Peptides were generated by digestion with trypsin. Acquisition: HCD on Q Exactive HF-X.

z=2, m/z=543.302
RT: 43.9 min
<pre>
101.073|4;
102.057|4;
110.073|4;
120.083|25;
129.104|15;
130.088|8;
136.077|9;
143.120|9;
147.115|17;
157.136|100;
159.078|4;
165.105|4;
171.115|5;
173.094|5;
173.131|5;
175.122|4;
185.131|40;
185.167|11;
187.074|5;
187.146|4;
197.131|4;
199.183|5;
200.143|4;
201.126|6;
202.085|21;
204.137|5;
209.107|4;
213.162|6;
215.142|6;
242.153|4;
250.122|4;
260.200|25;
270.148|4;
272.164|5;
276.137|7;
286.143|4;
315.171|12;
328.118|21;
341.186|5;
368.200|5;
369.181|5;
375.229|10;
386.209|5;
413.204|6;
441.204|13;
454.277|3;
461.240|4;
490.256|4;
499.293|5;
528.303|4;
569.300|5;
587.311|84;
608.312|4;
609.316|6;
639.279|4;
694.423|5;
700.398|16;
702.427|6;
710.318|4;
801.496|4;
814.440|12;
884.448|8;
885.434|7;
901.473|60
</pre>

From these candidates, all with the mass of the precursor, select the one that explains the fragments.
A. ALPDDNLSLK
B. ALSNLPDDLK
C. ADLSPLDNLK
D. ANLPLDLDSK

B = ALSNLPDDLK. Compare the matched b and y ions: 4 for A, 12 for B, 3 for C and 1 for D.

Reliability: confident, 99%
Assignments:
m/z 157.14: a2+
m/z 587.31: y5+
m/z 901.47: y8+
m/z 185.13: b2+
m/z 260.20: y2+
m/z 202.09: SN internal
m/z 328.12: PDD internal
m/z 147.12: y1+
m/z 700.40: y6+
m/z 129.10: y1-H2O+
m/z 441.20: LPDD internal
m/z 315.17: LSN internal
m/z 814.44: y7+
m/z 375.23: y3+
m/z 884.45: y8-NH3+
m/z 130.09: y1-NH3+
m/z 201.13: LS internal
m/z 569.30: y5-H2O+
m/z 386.21: b4+
m/z 368.20: b4-H2O+
m/z 369.18: b4-NH3+
m/z 272.16: b3+
m/z 173.13: LS-CO internal
m/z 499.29: b5+
m/z 490.26: y4+